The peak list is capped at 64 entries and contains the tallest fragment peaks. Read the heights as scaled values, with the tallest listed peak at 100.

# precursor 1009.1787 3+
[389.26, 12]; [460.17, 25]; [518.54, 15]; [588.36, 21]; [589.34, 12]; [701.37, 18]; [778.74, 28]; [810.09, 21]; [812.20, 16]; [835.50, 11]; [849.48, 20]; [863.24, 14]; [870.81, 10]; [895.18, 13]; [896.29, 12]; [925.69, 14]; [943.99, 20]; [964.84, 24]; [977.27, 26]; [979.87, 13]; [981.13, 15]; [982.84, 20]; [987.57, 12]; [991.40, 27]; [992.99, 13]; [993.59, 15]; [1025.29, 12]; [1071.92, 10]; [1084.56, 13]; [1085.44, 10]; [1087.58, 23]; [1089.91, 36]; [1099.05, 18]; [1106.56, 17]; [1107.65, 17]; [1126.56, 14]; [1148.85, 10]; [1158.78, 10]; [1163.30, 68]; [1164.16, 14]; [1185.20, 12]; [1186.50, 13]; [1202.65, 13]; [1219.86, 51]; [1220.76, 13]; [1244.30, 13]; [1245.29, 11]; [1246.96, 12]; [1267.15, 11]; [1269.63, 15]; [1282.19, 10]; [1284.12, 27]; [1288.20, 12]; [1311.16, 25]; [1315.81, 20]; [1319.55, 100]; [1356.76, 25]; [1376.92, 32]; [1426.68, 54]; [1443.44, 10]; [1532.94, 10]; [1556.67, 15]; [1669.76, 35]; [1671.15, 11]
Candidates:
1) EIYPM(ox)PNLLDLQLLSYEEFLQADVR: 0.99
Modifications: oxidation on M5; Chemical formula: C138H213N31O43S; Share of listed intensity explained: 54%; Bonds covered: 16 of 24; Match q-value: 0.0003; Order not shown by the fragments: E1-Y3, P4-L9, Q12-L13
Peak annotations:
- 389.26: y(3)
- 460.17: y(4)
- 588.36: y(5)
- 701.37: y(6)
- 835.50: b(14)^2+
- 977.27: y(8)
- 1025.29: b(17)^2+
- 1087.58: b(9)
- 1089.91: b(18)^2+
- 1106.56: y(9)
- 1163.30: b(19)^2+
- 1202.65: b(10)
- 1219.86: b(20)^2+
- 1269.63: y(10)
- 1284.12: b(21)^2+
- 1311.16: y(22)^2+
- 1315.81: b(11)
- 1319.55: b(22)^2+
- 1356.76: y(11)
- 1376.92: b(23)^2+
- 1426.68: b(24)^2+
- 1556.67: b(13)
- 1669.76: b(14)

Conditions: Recorded for this sample: run type: fraction series; organism: Methanosaeta and Candidatus Velamenicoccus archaeovorus (enrichment culture); material: cells; medium: methanogenic medium with limonene as carbon source; fraction: gel slice 02. The digest was prepared with trypsin. Note that the data were acquired on LTQ Orbitrap Velos with CID fragmentation. Low-resolution MS/MS; allow 0.5 m/z on fragment masses.